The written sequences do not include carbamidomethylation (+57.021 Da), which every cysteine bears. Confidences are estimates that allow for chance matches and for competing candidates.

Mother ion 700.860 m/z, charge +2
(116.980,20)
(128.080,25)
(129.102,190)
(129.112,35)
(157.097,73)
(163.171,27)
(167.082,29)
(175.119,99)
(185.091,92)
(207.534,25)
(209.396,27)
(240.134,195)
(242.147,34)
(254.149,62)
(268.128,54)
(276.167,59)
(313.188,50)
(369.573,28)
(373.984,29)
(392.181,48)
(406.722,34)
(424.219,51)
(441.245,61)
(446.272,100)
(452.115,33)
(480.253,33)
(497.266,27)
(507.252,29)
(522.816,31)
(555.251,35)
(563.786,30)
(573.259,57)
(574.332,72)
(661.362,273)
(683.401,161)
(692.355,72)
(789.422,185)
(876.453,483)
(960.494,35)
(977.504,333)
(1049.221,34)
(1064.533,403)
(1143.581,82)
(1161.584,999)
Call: [-17.0265]-QKPSTSQSQGLTR - 0.99
PTMs: cyclisation to pyroglutamate on the N-terminus
Molecular formula: C57H97N19O22
Matched intensity: 76%
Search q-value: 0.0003
Neutral mass: 1399.705 Da
Residues whose order the peaks leave open: Q1-K2, G10-L11
Peak annotations: 129.112 Imm-R, 157.097 int PS-CO, 167.082 int PS-H2O, 175.119 y(1), 185.091 int PS, 240.134 b(2), 276.167 y(2), 313.188 int KPS, 424.219 b(4), 446.272 y(4), 480.253 y(9)-H2O++, 507.252 b(5)-H2O, 574.332 y(5), 661.362 y(6), 789.422 y(7), 876.453 y(8), 977.504 y(9), 1064.533 y(10), 1143.581 y(11)-H2O, 1161.584 y(11)

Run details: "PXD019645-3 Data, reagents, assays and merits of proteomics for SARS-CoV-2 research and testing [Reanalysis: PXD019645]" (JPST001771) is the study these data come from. The sample: material: cells. Digestion was done with trypsin. Instrument used: Orbitrap Fusion Lumos.